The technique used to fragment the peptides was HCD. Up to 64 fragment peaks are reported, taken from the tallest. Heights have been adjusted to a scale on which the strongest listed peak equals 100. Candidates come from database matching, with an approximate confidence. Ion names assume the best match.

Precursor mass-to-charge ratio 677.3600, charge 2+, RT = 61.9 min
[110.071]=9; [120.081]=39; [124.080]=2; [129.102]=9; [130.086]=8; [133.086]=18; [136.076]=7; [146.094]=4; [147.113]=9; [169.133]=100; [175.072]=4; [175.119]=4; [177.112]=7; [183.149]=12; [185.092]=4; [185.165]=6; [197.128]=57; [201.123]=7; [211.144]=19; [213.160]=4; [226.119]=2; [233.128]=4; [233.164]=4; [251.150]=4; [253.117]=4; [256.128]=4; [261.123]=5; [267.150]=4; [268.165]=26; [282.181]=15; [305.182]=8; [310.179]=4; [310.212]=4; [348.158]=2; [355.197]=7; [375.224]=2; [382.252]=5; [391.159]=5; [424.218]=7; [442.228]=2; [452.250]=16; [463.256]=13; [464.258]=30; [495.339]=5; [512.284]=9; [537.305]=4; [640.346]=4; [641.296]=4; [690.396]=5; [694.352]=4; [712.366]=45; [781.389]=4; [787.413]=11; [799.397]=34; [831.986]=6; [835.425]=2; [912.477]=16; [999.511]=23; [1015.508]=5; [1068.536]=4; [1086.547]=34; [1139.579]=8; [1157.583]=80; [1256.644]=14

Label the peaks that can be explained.
immonium F: 120.08
y1-H2O: 129.10
y1-NH3: 130.09
immonium Y: 136.08
y1: 147.11
a2: 169.13
internal-SS: 175.07
internal-SP: 185.09
b2: 197.13
internal-SL: 201.12
internal-PY-CO: 233.13
internal-PY: 261.12
b3: 268.17
y3: 305.18
internal-SPY: 348.16
b4: 355.20
b5-H2O: 424.22
b5: 442.23
y4: 452.25
b6-H2O: 537.31
y6-H2O: 694.35
y6: 712.37
y7-H2O: 781.39
y7: 799.40
y8: 912.48
y9: 999.51
y10-H2O: 1068.54
y10: 1086.55
y11-H2O: 1139.58
y11: 1157.58
y12: 1256.64

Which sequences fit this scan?
1. PVASSLSPYFGTK (99%)